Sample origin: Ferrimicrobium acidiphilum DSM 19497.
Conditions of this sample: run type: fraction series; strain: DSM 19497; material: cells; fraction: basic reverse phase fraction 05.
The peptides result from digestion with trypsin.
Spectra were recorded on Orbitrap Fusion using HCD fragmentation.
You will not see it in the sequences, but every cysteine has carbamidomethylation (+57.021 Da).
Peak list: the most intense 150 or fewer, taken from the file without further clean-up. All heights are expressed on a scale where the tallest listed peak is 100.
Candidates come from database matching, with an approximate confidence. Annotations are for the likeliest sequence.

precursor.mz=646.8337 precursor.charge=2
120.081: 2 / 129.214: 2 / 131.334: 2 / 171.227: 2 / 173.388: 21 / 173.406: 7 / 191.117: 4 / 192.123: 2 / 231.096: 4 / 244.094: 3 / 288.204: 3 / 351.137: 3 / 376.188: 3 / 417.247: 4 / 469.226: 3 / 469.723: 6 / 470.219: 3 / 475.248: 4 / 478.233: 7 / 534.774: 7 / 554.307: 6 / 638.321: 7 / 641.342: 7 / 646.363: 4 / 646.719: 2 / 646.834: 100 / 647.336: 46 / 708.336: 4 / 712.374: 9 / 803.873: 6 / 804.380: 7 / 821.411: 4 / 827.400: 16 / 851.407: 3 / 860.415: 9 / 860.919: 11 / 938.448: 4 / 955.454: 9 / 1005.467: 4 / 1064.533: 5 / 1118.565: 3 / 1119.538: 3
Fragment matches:
ion	m/z
y2+ +LR	288.20
y3+ +E	417.25
y4+ +H	554.31
y5+ +S	641.34
y6+ +A	712.37
y7+ +D	827.40
y8+ +Q	955.45
y8++	478.23
y9++ +I	534.77
b9+	1005.47
b10+ +L	1118.57
y8-NH3+	938.45
y8-H2O++	469.23
y8-NH3++	469.72
prec-NH3++	638.32
prec++	646.83
int QD	244.09
prec++ 13C	647.34
Match: [Gln->pyro-Glu]-QLIQDASHELR (very strong, 99%)
Mods: cyclisation to pyroglutamate on the N-terminus
Calculated monoisotopic mass: 1291.6521 Da
Precursor mass error: +0.6 ppm
Cleavages seen: 9 of 10
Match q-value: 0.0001
Protein match: histidine kinase (mprB, A0A0D8FXP7)
Position in protein: 243-253
Observed mass: 1291.653 Da